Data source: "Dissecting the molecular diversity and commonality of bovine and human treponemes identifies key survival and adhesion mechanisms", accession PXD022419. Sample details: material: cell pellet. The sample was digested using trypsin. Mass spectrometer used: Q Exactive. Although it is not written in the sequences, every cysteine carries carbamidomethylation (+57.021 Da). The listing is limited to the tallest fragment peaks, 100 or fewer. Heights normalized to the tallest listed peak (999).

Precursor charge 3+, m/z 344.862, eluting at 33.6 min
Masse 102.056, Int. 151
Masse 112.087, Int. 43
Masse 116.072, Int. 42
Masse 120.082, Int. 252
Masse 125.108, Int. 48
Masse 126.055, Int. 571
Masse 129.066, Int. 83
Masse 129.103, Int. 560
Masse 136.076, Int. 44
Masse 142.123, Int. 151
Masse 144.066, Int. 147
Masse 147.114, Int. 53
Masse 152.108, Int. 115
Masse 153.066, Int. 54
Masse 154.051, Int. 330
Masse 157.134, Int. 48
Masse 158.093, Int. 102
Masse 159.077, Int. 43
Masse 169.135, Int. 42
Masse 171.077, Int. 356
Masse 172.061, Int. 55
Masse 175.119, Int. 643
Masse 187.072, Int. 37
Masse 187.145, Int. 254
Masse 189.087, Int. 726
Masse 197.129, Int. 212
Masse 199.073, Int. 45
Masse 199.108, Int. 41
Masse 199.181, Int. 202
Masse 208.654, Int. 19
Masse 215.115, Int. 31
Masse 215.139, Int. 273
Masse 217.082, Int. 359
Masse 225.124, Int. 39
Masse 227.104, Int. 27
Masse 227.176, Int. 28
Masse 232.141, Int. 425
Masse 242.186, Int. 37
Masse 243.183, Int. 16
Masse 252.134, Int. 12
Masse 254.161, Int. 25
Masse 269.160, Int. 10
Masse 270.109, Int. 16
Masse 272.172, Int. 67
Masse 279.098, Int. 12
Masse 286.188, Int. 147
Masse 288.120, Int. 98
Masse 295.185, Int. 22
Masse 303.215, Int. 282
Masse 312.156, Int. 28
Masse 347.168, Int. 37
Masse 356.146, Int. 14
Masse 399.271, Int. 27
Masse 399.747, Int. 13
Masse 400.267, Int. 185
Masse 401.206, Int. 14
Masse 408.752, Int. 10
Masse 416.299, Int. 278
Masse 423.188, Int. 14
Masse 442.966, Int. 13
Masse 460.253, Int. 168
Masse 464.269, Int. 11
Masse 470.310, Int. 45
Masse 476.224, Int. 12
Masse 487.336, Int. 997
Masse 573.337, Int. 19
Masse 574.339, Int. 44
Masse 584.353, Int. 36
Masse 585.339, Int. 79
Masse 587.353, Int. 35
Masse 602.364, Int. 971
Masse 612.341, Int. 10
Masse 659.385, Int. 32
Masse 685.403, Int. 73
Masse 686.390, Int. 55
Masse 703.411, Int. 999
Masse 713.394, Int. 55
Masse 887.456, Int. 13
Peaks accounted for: 175.119 -> y1 | 303.215 -> y2 | 416.299 -> y3 | 208.654 -> y3²⁺ | 487.336 -> y4 | 602.364 -> y5 | 703.411 -> y6 | 408.752 -> y7²⁺ | 217.082 -> b2 | 158.093 -> y1-NH3 | 286.188 -> y2-NH3 | 399.271 -> y3-NH3 | 470.310 -> y4-NH3 | 584.353 -> y5-H2O | 585.339 -> y5-NH3 | 685.403 -> y6-H2O | 686.390 -> y6-NH3 | 399.747 -> y7-H2O²⁺ | 464.269 -> y8-H2O²⁺ | 199.073 -> b2-H2O | 312.156 -> b3-H2O | 189.087 -> a2 | 159.077 -> int DA-CO | 187.072 -> int DA | 187.145 -> int LT-CO | 197.129 -> int LT-H2O | 215.139 -> int LT | 242.186 -> int LK | 270.109 -> int TDA-H2O | 288.120 -> int TDA | 401.206 -> int LTDA | 102.056 -> immonium E | 112.087 -> immonium R-NH3
Possible sequences:
1. SELTDALKR, probability 99%
Modified residues: none | Chemical formula: C43H77N13O16 | Theoretical neutral mass: 1031.5611 Da | Intensity explained: 61% | Backbone bonds with an ion: 7 of 8 | From protein: Beta sliding clamp (dnaN, A0A0B7GV75) | Residues: 261-269 | Precursor neutral mass: 1031.564 Da | Order taken from the database: S1-E2